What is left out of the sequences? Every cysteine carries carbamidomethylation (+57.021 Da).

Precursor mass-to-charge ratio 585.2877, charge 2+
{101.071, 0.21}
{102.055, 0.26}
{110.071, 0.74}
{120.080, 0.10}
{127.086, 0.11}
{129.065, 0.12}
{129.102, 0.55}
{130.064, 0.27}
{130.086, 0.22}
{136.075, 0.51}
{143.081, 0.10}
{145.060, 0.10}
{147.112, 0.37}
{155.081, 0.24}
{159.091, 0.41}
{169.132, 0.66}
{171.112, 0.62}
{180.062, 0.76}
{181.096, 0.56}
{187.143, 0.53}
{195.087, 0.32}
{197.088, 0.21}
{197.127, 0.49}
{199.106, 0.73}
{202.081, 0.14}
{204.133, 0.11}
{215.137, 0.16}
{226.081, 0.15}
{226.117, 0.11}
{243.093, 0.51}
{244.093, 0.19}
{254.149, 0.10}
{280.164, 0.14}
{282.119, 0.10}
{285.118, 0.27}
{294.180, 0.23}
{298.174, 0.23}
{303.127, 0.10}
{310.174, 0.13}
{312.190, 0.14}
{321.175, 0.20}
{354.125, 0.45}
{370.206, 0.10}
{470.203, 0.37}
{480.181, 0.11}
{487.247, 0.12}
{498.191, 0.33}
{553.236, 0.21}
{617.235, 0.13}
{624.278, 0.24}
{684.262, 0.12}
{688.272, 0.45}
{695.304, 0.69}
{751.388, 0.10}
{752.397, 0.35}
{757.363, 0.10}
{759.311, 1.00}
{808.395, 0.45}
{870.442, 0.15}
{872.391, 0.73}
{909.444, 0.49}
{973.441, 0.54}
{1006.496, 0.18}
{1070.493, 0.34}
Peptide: VPTIAAM(ox)CYK (very high, 99%)
Monoisotopic mass: 1168.5621 Da
Precursor mass error: -1.0 ppm
Cleavages seen: 9 of 9
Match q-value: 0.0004
Observed mass: 1168.561 Da
Matched peaks: y1-H2O (129.102), y1-NH3 (130.086), Imm-Y (136.075), y1 (147.112), a2 (169.132), b2 (197.127), b3-H2O (280.164), int(PTI-H2O) (294.180), b3 (298.174), y2 (310.174), int(PTI) (312.190), y3 (470.203), y4-CH4SO (553.236), y4 (617.235), y5-CH4SO (624.278), y5 (688.272), y6 (759.311), y7-CH4SO (808.395), y7 (872.391), y8-CH4SO (909.444), y8 (973.441), y9-CH4SO (1006.496), y9 (1070.493)

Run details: The proteins had been digested by trypsin. Spectrometer: Q Exactive. These are deconvoluted peaks, so an ion of higher charge, the precursor included, can appear at its 1+ m/z.